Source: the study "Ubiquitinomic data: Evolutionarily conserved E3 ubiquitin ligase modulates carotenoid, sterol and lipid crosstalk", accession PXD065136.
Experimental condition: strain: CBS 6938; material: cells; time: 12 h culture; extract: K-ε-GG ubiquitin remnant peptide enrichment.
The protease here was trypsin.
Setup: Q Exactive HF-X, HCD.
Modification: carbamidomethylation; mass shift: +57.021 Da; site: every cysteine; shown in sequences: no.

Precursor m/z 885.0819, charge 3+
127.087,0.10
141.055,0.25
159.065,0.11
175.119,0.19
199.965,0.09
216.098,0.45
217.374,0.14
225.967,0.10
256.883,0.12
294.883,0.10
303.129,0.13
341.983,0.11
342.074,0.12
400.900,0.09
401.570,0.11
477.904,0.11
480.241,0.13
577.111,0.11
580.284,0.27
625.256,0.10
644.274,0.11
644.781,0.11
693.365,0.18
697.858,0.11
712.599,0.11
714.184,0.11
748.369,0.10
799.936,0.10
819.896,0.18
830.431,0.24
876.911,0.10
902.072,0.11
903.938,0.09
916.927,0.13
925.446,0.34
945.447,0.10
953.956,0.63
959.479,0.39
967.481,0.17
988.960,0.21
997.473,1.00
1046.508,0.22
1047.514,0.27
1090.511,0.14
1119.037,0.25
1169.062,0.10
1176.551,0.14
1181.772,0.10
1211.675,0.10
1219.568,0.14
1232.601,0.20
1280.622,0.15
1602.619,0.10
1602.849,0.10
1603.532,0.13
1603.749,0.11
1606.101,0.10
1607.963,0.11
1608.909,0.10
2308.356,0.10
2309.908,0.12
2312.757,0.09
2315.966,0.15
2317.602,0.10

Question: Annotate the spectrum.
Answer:
y1 +R 175.119
y5 580.284
y6 +L 693.365
y7 +H 830.431
y8 +H 967.481
y11 +GQQ 1280.622
y15^2+ 819.896
y16^2+ +N 876.911
y17^2+ +P 925.446
y18^2+ +G 953.956
y19^2+ +S 997.473
y21^2+ +SV 1090.511
y22^2+ +G 1119.037
y24^2+ +SN 1219.568
b2 +TN 216.098
b3 +S 303.129
y17-NH3^2+ 916.927
y18-NH3^2+ 945.447
y19-NH3^2+ 988.960

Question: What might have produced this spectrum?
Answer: TNSNGSVSGPNGGMLGQQHHLGSFNR
Chance of being right: 0.99
Other possibilities: none found

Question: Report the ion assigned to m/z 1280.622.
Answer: The annotation at m/z 1280.622 is y11, which stands for the last 11 residues (GQQHHLGSFNR), charge 1+.

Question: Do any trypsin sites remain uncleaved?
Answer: None.